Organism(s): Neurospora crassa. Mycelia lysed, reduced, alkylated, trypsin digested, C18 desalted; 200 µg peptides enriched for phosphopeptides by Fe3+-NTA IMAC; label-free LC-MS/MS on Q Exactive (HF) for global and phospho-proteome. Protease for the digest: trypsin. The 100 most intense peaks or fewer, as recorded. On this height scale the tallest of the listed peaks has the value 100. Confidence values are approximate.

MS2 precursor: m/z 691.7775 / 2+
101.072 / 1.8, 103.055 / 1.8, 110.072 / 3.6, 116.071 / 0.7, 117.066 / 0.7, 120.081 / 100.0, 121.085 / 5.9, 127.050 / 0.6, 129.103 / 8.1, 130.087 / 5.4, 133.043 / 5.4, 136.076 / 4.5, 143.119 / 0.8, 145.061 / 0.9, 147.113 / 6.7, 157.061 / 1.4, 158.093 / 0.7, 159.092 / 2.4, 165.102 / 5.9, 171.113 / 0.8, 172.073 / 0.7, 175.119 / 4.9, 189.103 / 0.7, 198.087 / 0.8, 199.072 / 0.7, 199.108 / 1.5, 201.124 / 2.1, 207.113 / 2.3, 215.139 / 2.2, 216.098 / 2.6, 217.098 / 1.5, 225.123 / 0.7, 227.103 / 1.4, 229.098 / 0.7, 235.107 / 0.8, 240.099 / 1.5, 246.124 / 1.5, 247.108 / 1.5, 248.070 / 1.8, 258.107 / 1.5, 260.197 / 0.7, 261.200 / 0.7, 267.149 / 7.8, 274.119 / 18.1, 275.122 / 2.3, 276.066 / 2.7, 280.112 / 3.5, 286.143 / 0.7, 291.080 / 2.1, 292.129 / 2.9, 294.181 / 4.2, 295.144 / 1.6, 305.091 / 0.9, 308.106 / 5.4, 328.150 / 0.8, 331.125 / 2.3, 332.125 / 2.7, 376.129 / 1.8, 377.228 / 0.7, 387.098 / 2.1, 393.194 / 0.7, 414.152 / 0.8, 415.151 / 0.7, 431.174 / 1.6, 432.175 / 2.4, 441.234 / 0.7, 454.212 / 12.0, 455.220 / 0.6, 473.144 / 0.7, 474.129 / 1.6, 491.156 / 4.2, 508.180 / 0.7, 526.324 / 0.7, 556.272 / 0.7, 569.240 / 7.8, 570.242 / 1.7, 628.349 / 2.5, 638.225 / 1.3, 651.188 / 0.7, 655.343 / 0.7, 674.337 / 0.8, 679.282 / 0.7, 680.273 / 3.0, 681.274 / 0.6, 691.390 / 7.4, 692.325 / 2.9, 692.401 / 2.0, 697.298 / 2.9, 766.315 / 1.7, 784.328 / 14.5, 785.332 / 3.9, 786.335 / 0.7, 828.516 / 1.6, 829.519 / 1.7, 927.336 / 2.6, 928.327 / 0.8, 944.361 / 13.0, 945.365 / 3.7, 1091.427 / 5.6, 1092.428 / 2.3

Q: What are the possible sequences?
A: GSFFC[Carbamidomethyl]SQDC[Carbamidomethyl]FK (0.99)

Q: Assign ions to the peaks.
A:
y(1) 147.113
y(2) 294.181
y(3) 454.212
y(4) 569.240
y(5) 697.298
y(6) 784.328
y(7) 944.361
y(8) 1091.427
b(2) 145.061
b(3) 292.129
y(1)-H2O 129.103
y(1)-NH3 130.087
y(5)-H2O 679.282
y(5)-NH3 680.273
y(6)-H2O 766.315
y(7)-NH3 927.336
b(2)-H2O 127.050
b(3)-H2O 274.119
a(2) 117.066
internal SQ-H2O 198.087
internal SF-CO 207.113
internal SQ 216.098
internal SF-H2O 217.098
internal SF 235.107
internal C[Carbamidomethyl]S 248.070
internal FF-CO 267.149
internal DC[Carbamidomethyl] 276.066
internal FC[Carbamidomethyl]-CO 280.112
internal FF 295.144
internal FC[Carbamidomethyl] 308.106
internal SQD 331.125
internal C[Carbamidomethyl]SQ 376.129
internal C[Carbamidomethyl]SQD 491.156
imm. Q 101.072
imm. F 120.081
imm. C(cam) 133.043
imm. F iso1 121.085
b(3)-H2O iso1 275.122
y(3) iso1 455.220
y(4) iso1 570.242
y(5)-NH3 iso1 681.274
y(6) iso1 785.332
y(6) iso2 786.335
y(7) iso1 945.365
y(8) iso1 1092.428